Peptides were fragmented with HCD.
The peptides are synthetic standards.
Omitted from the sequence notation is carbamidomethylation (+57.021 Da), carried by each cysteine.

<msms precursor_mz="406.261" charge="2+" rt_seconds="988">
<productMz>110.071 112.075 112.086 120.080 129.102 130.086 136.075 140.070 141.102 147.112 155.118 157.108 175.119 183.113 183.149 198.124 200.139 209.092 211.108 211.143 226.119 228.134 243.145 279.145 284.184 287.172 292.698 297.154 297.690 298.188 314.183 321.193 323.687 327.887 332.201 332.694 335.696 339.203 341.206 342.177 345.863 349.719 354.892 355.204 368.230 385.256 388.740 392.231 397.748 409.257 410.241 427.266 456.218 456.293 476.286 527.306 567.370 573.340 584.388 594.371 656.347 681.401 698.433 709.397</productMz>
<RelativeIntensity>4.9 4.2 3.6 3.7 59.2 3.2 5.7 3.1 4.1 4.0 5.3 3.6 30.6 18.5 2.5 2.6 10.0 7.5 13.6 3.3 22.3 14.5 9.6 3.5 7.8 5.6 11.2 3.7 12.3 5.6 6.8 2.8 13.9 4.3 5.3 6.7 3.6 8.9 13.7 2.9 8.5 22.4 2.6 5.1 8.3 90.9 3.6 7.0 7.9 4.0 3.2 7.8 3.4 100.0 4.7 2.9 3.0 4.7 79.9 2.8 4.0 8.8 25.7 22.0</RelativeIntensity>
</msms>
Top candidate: LNKAPLR
ID confidence: high, 99%
PTMs: none
Molecular formula: C36H66N12O9
Calculated monoisotopic mass: 810.5076 Da
Matched intensity: 63%
Fragment assignments:
  112.086 immonium R-NH3
  157.108 y1-H2O
  175.119 y1
  183.149 int(PL-CO)
  200.139 a2
  211.108 b2-NH3
  211.143 int(PL)
  228.134 b2
  243.145 int(NK)
  284.184 y5-NH3++
  292.698 y5++
  314.183 int(NKA)
  339.203 b3-NH3
  341.206 y6-NH3++
  349.719 y6++
  368.230 y3-NH3
  385.256 y3
  397.748 precursor-NH3++
  409.257 b4-H2O
  410.241 b4-NH3
  427.266 b4
  456.293 y4
  584.388 y5
  681.401 y6-NH3
  698.433 y6